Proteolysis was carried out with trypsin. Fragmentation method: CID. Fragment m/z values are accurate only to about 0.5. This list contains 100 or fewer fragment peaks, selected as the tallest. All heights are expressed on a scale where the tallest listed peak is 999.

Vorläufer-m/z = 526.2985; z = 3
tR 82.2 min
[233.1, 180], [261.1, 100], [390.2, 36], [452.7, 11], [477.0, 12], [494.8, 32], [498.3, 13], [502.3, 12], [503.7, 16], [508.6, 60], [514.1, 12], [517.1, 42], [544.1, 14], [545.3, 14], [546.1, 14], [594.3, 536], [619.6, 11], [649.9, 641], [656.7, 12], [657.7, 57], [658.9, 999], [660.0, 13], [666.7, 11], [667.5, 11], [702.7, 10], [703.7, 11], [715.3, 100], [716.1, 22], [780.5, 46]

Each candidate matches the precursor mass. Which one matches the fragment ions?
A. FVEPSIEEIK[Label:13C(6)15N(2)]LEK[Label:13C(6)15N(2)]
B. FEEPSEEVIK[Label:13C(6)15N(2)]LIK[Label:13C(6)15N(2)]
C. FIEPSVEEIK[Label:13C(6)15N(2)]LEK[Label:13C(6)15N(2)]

C - FIEPSVEEIK[Label:13C(6)15N(2)]LEK[Label:13C(6)15N(2)]. Ion types: b and y; matched: 2 for A, 4 for B and 8 for C.

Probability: 0.99
Fragment assignments:
- 658.9: y11^2+
- 649.9: y11-H2O^2+
- 594.3: y10^2+
- 233.1: a2
- 715.3: y12^2+
- 261.1: b2
- 390.2: b3